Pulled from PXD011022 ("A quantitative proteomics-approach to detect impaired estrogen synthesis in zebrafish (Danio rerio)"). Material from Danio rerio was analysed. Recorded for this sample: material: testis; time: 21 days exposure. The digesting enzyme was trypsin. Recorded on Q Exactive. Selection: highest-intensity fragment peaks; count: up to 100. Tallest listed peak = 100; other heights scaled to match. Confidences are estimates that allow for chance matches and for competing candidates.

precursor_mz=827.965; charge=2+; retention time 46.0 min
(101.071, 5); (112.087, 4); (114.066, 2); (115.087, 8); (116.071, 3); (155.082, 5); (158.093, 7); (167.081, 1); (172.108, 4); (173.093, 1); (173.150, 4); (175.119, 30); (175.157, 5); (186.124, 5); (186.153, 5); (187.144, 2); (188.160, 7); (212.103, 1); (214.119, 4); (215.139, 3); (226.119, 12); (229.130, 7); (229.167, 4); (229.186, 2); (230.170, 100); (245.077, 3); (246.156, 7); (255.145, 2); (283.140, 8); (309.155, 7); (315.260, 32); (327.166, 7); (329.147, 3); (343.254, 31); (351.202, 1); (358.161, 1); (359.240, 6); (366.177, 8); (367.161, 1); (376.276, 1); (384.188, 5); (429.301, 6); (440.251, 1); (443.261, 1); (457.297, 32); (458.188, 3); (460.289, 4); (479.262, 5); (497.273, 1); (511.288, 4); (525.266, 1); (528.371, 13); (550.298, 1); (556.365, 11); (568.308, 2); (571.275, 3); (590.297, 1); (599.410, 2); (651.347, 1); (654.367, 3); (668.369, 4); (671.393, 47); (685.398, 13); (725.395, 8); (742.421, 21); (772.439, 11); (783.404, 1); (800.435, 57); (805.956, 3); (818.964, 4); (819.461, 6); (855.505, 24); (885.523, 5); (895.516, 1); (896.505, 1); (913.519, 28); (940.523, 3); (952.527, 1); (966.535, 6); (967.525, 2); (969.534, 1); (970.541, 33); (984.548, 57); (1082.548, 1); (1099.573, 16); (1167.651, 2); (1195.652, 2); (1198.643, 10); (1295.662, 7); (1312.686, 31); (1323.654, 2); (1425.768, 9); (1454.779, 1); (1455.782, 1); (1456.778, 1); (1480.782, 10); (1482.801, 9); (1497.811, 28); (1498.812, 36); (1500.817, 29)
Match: (+229.16)-INVDEIGPQTLAR
Probability: 99%
Also possible: n/a
Elemental formula: C69[13C]4H124N19[15N]O23
Calculated mass: 1653.9253 Da
Share of listed intensity explained: 78%
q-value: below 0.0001
Protein's organism: Danio rerio
Measured neutral mass: 1653.915 Da
Residues whose order the peaks leave open: P8-Q9
Identified fragments: 175.119 -> y1, 246.156 -> y2, 359.240 -> y3, 460.289 -> y4, 685.398 -> y6, 742.421 -> y7, 855.505 -> y8, 984.548 -> y9, 1099.573 -> y10, 1198.643 -> y11, 1312.686 -> y12, 343.254 -> b1, 457.297 -> b2, 556.365 -> b3, 671.393 -> b4, 800.435 -> b5, 913.519 -> b6, 970.541 -> b7, 1195.652 -> b9, 158.093 -> y1-17, 229.130 -> y2-17, 443.261 -> y4-17, 668.369 -> y6-17, 725.395 -> y7-17, 966.535 -> y9-18, 967.525 -> y9-17, 1082.548 -> y10-17, 1295.662 -> y12-17, 654.367 -> b4-17, 783.404 -> b5-17, 895.516 -> b6-18, 952.527 -> b7-18, 315.260 -> a1, 429.301 -> a2, 528.371 -> a3, 772.439 -> a5, 885.523 -> a6, 1167.651 -> a9, 818.964 -> precursor-18^2, 819.461 -> precursor-17^2, 155.082 -> int GP, 186.124 -> int NV-28, 187.144 -> int TL-28, 214.119 -> int NV, 215.139 -> int TL, 226.119 -> int PQ, 245.077 -> int DE, 283.140 -> int GPQ, 309.155 -> int PQT-18, 327.166 -> int PQT, 329.147 -> int NVD, 358.161 -> int DEI, 384.188 -> int GPQT, 440.251 -> int PQTL, 458.188 -> int NVDE, 511.288 -> int PQTLA, 101.071 -> Imm-Q, 112.087 -> Imm-R-17, 230.170 -> cleaved tag